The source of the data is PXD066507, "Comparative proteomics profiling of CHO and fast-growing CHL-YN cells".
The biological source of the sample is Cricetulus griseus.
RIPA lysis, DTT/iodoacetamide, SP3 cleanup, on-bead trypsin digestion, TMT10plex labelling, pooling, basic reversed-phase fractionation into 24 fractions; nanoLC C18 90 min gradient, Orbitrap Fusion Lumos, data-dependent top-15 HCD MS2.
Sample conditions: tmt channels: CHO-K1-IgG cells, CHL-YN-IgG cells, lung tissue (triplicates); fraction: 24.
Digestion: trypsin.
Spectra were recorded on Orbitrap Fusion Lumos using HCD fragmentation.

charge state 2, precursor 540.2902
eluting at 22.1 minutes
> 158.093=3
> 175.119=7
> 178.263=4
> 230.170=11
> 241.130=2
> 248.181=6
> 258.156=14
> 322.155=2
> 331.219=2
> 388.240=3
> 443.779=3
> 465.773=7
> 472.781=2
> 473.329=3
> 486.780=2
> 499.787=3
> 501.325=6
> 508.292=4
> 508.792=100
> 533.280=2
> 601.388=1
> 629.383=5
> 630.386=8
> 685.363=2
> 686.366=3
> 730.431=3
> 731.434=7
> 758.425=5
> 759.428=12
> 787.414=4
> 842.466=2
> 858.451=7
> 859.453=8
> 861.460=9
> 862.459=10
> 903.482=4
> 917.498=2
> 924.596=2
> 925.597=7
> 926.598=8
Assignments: 175.119 y1, 322.155 y2, 331.219 b1, 388.240 b2, 501.325 b3, 629.383 b4, 758.425 b5, 158.093 y1-NH3, 258.156 y2-CH4SO, 685.363 y6-CH4SO, 473.329 a3, 601.388 a4, 730.431 a5, 508.292 prec-CH4SO++, 230.170 tag ion
Interpretation: (+229.16)-TGIQEM(+15.99)R
Confidence: fairly confident, 90%
Competing matches: -
Modified residues: a TMT 6/10/11-plex tag on the N-terminus and oxidation on M6
Elemental formula: C41[13C]4H79N12[15N]O15S
Calculated monoisotopic mass: 1078.5644 Da
Precursor error: +1.4 ppm
Bond coverage: 6 of 6
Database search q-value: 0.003
Order not fixed by the main ion series: none